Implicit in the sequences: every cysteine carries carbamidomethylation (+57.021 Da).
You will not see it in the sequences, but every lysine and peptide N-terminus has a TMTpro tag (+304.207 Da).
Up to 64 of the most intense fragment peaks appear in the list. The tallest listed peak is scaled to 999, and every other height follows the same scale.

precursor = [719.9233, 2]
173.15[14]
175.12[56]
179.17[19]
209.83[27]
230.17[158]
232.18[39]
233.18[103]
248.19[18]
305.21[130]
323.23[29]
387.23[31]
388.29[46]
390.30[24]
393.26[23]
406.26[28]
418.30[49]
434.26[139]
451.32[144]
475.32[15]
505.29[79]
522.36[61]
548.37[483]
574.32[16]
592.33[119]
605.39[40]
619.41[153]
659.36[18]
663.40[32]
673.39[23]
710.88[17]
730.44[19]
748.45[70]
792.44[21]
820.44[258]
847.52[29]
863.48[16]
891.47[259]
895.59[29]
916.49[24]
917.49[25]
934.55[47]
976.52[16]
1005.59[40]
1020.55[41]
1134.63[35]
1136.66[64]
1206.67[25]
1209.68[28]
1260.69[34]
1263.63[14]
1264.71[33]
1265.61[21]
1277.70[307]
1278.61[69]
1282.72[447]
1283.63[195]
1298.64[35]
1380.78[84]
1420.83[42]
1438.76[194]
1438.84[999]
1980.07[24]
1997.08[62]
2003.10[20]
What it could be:
1. EASVEAPK [0.99]
Monoisotopic mass: 1437.8324 Da; Mass error: -0.3 ppm; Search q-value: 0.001; Order not fixed by the main ion series: none
Fragment ions: 451.32 -> y1 | 548.37 -> y2 | 619.41 -> y3 | 748.45 -> y4 | 847.52 -> y5 | 934.55 -> y6 | 1005.59 -> y7 | 434.26 -> b1 | 505.29 -> b2 | 592.33 -> b3 | 820.44 -> b5 | 891.47 -> b6 | 730.44 -> y4-H2O | 574.32 -> b3-H2O | 673.39 -> b4-H2O | 406.26 -> a1 | 792.44 -> a5 | 863.48 -> a6 | 1438.84 -> parent | 305.21 -> intact tag

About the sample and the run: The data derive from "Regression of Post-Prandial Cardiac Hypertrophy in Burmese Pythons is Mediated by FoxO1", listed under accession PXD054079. Species sampled: Python bivittatus. Recorded for this sample: material: heart ventricle tissue; mixed: pooled feeding timepoints (TMT multiplex). Protease used: trypsin. These spectra were measured on Q Exactive HF-X. Charge deconvolution was applied to those fragments whose charge was readable.